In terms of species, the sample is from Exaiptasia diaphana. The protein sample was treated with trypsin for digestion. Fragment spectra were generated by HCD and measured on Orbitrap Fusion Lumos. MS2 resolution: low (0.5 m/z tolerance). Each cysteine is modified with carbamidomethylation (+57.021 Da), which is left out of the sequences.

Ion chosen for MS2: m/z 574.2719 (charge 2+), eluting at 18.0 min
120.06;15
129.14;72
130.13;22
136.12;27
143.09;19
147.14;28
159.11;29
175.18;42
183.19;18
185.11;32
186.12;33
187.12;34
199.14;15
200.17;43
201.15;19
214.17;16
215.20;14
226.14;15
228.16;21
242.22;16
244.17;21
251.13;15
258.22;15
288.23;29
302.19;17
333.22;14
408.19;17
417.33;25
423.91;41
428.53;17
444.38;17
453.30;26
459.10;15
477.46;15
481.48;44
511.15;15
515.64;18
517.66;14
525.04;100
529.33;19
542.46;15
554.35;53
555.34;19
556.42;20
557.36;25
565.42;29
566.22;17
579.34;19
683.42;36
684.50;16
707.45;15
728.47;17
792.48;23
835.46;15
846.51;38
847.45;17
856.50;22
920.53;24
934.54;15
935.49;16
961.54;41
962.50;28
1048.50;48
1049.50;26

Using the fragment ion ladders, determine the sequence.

Precursor m/z = 574.2719, charge = 2+, neutral mass = 1146.529 Da.

Start at 19.018 (water plus a proton) and follow the y series from the C-terminus:
y1 175.18: +156.16 = R
y2 288.23: +113.05 = L/I
y3 417.33: +129.10 = E
y4 554.35: +137.02 = H
y5 683.42: +129.07 = E
y6 846.51: +163.09 = Y
y7 961.54: +115.03 = D
y8 1048.50: +86.96 = S
MH+ - last y ion: 99.04 = V

b ions: N-terminus first, starting mass one proton (1.007):
b(n) 187.12: +186.11 = possibly W, or A + D, or E + G, or S + V (order not shown)
b(n) 302.19: +115.07 = D

matched_peptide = VSDYEHELR; calculated_mass = 1146.531 Da. Note that the steps do not separate L from I.

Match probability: 99%
Fragment matches: imm(Y) 136.12; a_2 159.11; y_1 175.18; b_2 187.12; y_2 288.23; b_3 302.19; y_3 417.33; y_6²⁺ 423.91; y_7²⁺ 481.48; y_8²⁺ 525.04; y_4 554.35; y_4 iso1 555.34; precursor-H2O²⁺ 565.42; y_5 683.42; y_5 iso1 684.50; y_6 846.51; y_6 iso1 847.45; y_7 961.54; y_7 iso1 962.50; y_8 1048.50; y_8 iso1 1049.50